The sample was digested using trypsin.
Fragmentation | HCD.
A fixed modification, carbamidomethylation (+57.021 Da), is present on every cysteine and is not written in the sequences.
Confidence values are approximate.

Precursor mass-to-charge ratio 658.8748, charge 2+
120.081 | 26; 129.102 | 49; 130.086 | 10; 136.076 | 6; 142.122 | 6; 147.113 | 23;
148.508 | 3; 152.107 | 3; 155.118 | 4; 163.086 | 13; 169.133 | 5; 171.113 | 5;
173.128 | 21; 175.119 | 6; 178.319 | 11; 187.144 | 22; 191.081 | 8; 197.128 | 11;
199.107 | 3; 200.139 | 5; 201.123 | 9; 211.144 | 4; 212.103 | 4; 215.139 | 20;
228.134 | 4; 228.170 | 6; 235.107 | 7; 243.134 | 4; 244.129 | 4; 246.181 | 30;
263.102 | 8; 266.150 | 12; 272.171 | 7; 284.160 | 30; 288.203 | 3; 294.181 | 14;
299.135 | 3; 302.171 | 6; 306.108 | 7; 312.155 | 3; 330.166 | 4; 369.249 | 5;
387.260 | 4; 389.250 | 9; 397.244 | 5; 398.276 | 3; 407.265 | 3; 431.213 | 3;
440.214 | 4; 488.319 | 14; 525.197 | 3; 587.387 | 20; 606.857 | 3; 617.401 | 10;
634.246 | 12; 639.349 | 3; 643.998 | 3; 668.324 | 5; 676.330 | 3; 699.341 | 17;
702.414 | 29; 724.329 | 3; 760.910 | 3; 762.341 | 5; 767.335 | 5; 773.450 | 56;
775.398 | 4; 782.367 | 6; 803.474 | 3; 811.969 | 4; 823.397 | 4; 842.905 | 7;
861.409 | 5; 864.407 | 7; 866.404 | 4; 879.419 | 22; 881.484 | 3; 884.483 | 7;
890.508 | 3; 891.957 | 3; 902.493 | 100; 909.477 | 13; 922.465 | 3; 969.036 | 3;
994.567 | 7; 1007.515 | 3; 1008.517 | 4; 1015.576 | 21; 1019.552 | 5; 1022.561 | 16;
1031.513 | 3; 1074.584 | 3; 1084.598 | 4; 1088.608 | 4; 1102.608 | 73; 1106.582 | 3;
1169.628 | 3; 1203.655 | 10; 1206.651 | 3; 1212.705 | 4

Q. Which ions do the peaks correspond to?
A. [(173.13, "int SI-CO"), (175.12, "y1"), (187.14, "a2"), (197.13, "b2-H2O"), (201.12, "int SI"), (215.14, "b2"), (243.13, "int IE"), (284.16, "b3-H2O"), (288.20, "y2"), (302.17, "b3"), (312.16, "int SIE-H2O"), (330.17, "int SIE"), (389.25, "y3"), (397.24, "b4-H2O"), (431.21, "int TSIE"), (488.32, "y4"), (587.39, "y5"), (702.41, "y6"), (773.45, "y7"), (884.48, "y8-H2O"), (902.49, "y8"), (1015.58, "y9"), (1084.60, "y10-H2O"), (1102.61, "y10"), (1203.66, "y11")]

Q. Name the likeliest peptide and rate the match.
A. LTSIEADVVTLR, very strong, 99%

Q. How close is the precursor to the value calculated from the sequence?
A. Error in ppm: +0.2 (calculated m/z 658.8746).